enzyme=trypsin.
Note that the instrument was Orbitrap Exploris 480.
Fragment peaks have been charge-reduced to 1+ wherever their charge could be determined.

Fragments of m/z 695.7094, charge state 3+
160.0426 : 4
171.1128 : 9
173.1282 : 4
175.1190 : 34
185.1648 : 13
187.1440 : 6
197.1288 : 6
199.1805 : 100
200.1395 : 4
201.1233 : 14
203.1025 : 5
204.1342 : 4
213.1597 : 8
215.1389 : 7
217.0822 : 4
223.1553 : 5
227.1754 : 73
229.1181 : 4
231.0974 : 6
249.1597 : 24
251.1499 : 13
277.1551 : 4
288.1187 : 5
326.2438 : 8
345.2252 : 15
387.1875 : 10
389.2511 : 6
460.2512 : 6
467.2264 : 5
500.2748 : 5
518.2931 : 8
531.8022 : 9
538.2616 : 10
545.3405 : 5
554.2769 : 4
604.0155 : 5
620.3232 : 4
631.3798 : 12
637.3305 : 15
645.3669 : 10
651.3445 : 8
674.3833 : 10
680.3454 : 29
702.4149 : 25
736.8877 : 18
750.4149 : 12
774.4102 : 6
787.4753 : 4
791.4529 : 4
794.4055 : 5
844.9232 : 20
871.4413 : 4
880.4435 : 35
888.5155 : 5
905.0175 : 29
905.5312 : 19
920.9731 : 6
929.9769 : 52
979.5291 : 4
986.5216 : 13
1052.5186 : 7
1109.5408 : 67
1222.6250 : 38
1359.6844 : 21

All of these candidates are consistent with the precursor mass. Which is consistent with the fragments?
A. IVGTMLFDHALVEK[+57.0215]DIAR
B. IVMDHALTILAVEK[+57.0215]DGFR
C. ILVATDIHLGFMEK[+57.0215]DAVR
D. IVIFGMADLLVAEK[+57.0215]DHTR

C, peptide ILVATDIHLGFMEK[+57.0215]DAVR. How many b and y ions does each candidate match? 3 for A, 3 for B, 18 for C and 5 for D.

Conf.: highly likely, 90%
Assigned peaks: 171.1128: internal VA, 175.1190: y(1), 185.1648: internal LV-CO, 199.1805: a(2), 201.1233: internal DI-CO, 213.1597: internal LV, 217.0822: internal TD, 223.1553: internal IH-CO, 227.1754: b(2), 229.1181: internal DI, 251.1499: internal IH, 288.1187: internal ATD, 326.2438: b(3), 345.2252: y(3), 387.1875: internal VATD, 460.2512: y(4), 467.2264: internal TDIH, 620.3232: y(16)+++, 645.3669: y(5), 680.3454: y(11)++, 736.8877: y(12)++, 774.4102: y(6), 794.4055: y(13)++, 844.9232: y(14)++, 871.4413: y(15)-H2O++, 880.4435: y(15)++, 920.9731: y(16)-H2O++, 929.9769: y(16)++, 986.5216: y(17)++, 1052.5186: y(8), 1109.5408: y(9), 1222.6250: y(10), 1359.6844: y(11)